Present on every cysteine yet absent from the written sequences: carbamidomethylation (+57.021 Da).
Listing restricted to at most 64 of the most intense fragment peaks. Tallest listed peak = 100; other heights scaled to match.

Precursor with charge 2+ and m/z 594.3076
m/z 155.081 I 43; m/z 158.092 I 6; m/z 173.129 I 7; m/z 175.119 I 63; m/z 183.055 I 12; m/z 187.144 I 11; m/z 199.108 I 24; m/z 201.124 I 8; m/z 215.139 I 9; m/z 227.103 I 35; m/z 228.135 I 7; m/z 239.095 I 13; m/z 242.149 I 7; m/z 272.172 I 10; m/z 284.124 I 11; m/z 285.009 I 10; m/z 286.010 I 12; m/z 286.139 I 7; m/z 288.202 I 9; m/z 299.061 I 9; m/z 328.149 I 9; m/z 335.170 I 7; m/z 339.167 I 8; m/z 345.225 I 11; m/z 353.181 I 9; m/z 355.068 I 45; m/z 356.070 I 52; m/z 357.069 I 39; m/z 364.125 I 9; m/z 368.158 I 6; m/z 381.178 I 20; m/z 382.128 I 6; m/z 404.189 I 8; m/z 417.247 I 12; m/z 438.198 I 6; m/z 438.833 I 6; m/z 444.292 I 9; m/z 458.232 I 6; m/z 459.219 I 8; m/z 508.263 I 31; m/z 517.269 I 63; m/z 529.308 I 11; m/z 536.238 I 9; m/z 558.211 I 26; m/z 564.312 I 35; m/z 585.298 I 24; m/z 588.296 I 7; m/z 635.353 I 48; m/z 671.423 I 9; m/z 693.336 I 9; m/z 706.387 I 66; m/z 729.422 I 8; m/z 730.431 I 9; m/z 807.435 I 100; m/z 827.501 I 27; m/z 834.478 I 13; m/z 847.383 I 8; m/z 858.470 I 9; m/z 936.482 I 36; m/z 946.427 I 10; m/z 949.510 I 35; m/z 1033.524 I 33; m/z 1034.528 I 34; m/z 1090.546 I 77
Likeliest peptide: PGPETAAFIER
Estimated probability: 0.99
Mods: none
Monoisotopic mass: 1186.5982 Da
Precursor error: +2.0 ppm
Share of listed intensity explained: 59%
Bonds covered: 9 of 10
Species: Homo sapiens
Annotated peaks: 175.119 is y1, 417.247 is y3, 564.312 is y4, 635.353 is y5, 706.387 is y6, 807.435 is y7, 936.482 is y8, 1033.524 is y9, 517.269 is y9^2, 1090.546 is y10, 155.081 is b2, 381.178 is b4, 158.092 is y1-NH3, 508.263 is y9-H2O^2, 353.181 is a4, 585.298 is precursor-H2O^2, 199.108 is PE-CO internal, 227.103 is PE internal, 284.124 is GPE internal, 328.149 is PET internal, 1034.528 is y9 13C

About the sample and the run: The sample was sourced from Homo sapiens. Sample conditions: run type: fraction series; strain: Jurkat; material: cell lysate; extract: ubiquitinated peptides (COFRADIC enrichment); method: Q Exactive. Precursors were fragmented using HCD.